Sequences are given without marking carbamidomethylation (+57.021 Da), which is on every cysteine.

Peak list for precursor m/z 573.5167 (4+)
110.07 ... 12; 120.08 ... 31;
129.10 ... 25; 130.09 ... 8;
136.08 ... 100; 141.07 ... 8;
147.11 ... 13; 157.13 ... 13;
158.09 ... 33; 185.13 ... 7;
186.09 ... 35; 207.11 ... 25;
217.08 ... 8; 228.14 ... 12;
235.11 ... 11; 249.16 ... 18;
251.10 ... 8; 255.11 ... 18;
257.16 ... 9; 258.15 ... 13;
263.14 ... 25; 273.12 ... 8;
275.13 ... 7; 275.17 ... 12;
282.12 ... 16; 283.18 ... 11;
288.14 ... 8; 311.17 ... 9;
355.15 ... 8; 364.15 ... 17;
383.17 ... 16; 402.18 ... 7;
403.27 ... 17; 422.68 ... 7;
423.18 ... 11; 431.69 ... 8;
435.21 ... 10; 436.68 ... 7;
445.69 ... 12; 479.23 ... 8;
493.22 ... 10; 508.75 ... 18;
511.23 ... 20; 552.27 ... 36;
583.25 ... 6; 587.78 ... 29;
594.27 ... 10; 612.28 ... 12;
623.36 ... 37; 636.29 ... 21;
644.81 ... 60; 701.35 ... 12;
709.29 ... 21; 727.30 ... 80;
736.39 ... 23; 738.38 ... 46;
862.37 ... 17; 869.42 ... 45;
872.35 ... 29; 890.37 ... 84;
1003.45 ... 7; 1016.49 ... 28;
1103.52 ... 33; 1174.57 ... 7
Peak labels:
147.11  y1+ +K
275.17  y2+ +Q
403.27  y3+ +K
623.36  y5+ +GY
738.38  y6+ +D
869.42  y7+ +M
435.21  y7++
1016.49  y8+ +F
508.75  y8++
1103.52  y9+ +S
552.27  y9++
1174.57  y10+ +A
587.78  y10++
644.81  y11++ +N
701.35  y12++ +I
282.12  b3+ +SGH
383.17  b4+ +T
511.23  b5+ +Q
612.28  b6+ +T
727.30  b7+ +D
364.15  b7++
890.37  b8+ +Y
445.69  b8++
1003.45  b9+ +I
129.10  y1-H2O+
130.09  y1-NH3+
257.16  y2-H2O+
258.15  y2-NH3+
636.29  y11-NH3++
493.22  b5-H2O+
594.27  b6-H2O+
709.29  b7-H2O+
355.15  b7-H2O++
872.35  b8-H2O+
436.68  b8-H2O++
862.37  a8+
158.09  NA-CO internal
186.09  NA internal
207.11  SF-CO internal
217.08  TD internal
228.14  IN internal
235.11  SF internal
255.11  NAS-H2O internal
273.12  NAS internal
110.07  imm. H
120.08  imm. F
136.08  imm. Y
Likeliest peptide: SGHTQTDYINASFMDGYKQK 0.99
Modified residues: none
Elemental formula: C99H147N27O34S
Precursor mass error: +2.3 ppm
Taxon: Homo sapiens
Observed mass: 2290.038 Da
Stretches of unproven order: S1-H3, G16-Y17

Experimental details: The biological material was derived from Homo sapiens. For digestion, trypsin was used. Tandem mass spectra were obtained by HCD.